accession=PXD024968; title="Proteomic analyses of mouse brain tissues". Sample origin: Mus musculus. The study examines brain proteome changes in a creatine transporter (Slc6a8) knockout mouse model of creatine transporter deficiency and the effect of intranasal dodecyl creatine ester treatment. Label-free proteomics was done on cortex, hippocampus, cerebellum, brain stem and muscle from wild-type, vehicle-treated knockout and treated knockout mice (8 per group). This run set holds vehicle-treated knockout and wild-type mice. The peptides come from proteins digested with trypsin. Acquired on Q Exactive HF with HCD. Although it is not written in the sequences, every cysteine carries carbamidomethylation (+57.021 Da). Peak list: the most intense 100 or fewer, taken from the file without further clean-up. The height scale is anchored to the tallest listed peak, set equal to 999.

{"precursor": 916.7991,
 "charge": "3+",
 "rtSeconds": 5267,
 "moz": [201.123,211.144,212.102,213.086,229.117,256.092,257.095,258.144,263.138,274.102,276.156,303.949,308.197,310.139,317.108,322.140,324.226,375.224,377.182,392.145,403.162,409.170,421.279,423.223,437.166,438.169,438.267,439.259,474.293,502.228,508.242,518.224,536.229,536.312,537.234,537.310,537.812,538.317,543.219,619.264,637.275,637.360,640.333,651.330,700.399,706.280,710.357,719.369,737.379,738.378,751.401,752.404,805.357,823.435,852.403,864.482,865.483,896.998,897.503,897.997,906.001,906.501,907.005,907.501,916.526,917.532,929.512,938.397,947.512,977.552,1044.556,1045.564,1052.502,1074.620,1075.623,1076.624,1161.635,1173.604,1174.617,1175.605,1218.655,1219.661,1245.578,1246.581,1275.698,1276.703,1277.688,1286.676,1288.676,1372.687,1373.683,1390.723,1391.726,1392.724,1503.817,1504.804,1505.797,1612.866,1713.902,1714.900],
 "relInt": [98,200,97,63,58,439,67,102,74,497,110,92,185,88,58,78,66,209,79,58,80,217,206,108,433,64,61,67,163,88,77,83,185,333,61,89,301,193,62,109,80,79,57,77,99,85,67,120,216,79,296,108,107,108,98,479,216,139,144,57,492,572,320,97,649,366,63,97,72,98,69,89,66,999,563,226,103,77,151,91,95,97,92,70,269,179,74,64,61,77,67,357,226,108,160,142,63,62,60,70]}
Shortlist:
  DSAYVTWDPPIIDGGSPIINYVVEK (99%)
Chemical formula: C127H190N28O40
Cleavages seen: 18 of 24
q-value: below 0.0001
Protein match: Titin (Ttn, A2ASS6)
Species: Mus musculus
Neutral mass: 2747.375 Da
Order not shown by the fragments: D1-A3, W7-D8, P9-I11, E24-K25
Interpreted peaks: y2 +EK = 276.156, y3 +V = 375.224, y4 +V = 474.293, y5 +Y = 637.360, y6 +N = 751.401, y7 +I = 864.482, y8 +I = 977.552, y9 +P = 1074.620, y9²⁺ = 537.812, y10 +S = 1161.635, y11 +G = 1218.655, y12 +G = 1275.698, y13 +D = 1390.723, y14 +I = 1503.817, y17²⁺ +PPI = 906.001, b3 +DSA = 274.102, b4 +Y = 437.166, b5 +V = 536.229, b6 +T = 637.275, b8 +WD = 938.397, b11 +PPI = 1245.578, y2-H2O = 258.144, y13-H2O = 1372.687, y17-H2O²⁺ = 896.998, b3-H2O = 256.092, b5-H2O = 518.224, b6-H2O = 619.264, b7-H2O = 805.357, a4 = 409.170, a5 = 508.242, VT internal = 201.123, PI internal = 211.144, DP internal = 213.086, ID internal = 229.117, YV internal = 263.138, PPI internal = 308.197, DPP internal = 310.139, DGGS internal = 317.108, SAY internal = 322.140, PII internal = 324.226, NYV internal = 377.182, TWD internal = 403.162, PPII internal = 421.279, DPPI internal = 423.223, VTWD internal = 502.228, PIINYV internal = 700.399, b3-H2O iso1 = 257.095, b4 iso1 = 438.169, b5 iso1 = 537.234, y9²⁺ iso1 = 538.317, y6 iso1 = 752.404, y7 iso1 = 865.483, y17-H2O²⁺ iso1 = 897.503, y17-H2O²⁺ iso2 = 897.997, y17²⁺ iso1 = 906.501, y17²⁺ iso2 = 907.005, y17²⁺ iso3 = 907.501, y9 iso1 = 1075.623, y9 iso2 = 1076.624, y11 iso1 = 1219.661, b11 iso1 = 1246.581, y12 iso1 = 1276.703, y13-H2O iso1 = 1373.683, y13 iso1 = 1391.726, y13 iso2 = 1392.724